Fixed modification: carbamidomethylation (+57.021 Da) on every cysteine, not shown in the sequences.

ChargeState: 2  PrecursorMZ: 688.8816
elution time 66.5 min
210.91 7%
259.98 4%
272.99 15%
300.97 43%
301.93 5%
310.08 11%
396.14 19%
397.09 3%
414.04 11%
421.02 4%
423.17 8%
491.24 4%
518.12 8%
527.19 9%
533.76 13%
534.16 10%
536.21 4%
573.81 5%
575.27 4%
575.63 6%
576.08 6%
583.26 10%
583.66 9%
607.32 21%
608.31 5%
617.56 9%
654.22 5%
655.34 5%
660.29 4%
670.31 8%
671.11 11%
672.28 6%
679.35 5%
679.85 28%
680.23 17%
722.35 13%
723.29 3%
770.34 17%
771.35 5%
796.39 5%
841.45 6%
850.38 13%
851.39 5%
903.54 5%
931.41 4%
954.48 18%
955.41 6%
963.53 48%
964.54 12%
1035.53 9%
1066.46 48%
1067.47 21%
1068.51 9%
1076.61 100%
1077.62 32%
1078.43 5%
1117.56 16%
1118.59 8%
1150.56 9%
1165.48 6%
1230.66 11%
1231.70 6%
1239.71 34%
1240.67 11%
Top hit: HYILQDALYLK
Certainty: 0.99
Mods: none
Elemental formula: C66H101N15O17
Precursor error: -1.0 ppm
Matched intensity: 65%
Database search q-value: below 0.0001
Peak labels: y3+ = 423.17; y4+ = 536.21; y5+ = 607.32; y6+ = 722.35; y7+ = 850.38; y8+ = 963.53; y9+ = 1076.61; y10+ = 1239.71; b2+ = 300.97; b3+ = 414.04; b4+ = 527.19; b5+ = 655.34; b6+ = 770.34; b7+ = 841.45; b8+ = 954.48; b9+ = 1117.56; b10+ = 1230.66; b3-H2O+ = 396.14; a2+ = 272.99; p-H2O++ = 679.85; b3-H2O+ isotope = 397.09; y5+ isotope = 608.31; y6+ isotope = 723.29; b6+ isotope = 771.35; y7+ isotope = 851.39; b8+ isotope = 955.41; y8+ isotope = 964.54; y9+ isotope = 1077.62; b9+ isotope = 1118.59; b10+ isotope = 1231.70; y10+ isotope = 1240.67

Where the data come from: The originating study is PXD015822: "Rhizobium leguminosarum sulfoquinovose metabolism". Taxonomy: Rhizobium cf. leguminosarum. Experimental condition: material: whole cell lysate; treatment: sulfoquinovose. Digestion enzyme: trypsin. Acquisition: CID on LTQ Orbitrap Elite. Fragment tolerance: 0.5 m/z.